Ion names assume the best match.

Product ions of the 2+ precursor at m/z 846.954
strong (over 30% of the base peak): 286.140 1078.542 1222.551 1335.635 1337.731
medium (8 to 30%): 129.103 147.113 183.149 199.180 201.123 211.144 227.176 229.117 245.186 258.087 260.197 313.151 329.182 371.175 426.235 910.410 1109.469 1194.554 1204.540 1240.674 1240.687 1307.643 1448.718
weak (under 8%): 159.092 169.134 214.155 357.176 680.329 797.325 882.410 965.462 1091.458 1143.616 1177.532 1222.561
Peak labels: 245.19 [y2], 211.14 [b2], 371.18 [b3], 910.41 [b8], 1222.55 [b11], 1335.64 [b12], 1448.72 [b13], 227.18 [y2-H2O], 1204.54 [b11-H2O], 183.15 [a2], 882.41 [a8], 1194.55 [a11], 1307.64 [a12], 313.15 [int(PTN)], 329.18 [int(TNI)], 426.24 [int(PTNI)]
Ranking:
#1 IPC[Carbamidomethyl]ISDSHPTNIILL | highly likely
PTMs: carbamidomethylation on C3
Formula: C75H125N19O23S
Monoisotopic mass: 1691.8916 Da
Share of listed intensity explained: 43%
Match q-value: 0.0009
Termini: one end was not made by the enzyme

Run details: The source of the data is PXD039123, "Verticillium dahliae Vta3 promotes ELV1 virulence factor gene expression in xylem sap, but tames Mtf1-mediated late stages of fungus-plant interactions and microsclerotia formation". Organism: Verticillium dahliae JR2. Sample details: strain: JR2; material: mycelium; medium: potato dextrose medium; time: 5 days growth; extract: GFP-Trap pull-down eluate. The proteins had been digested by trypsin. Spectrometer: Q Exactive HF. The peak lists were processed by MaxQuant, which moves fragments of known charge to their 1+ m/z.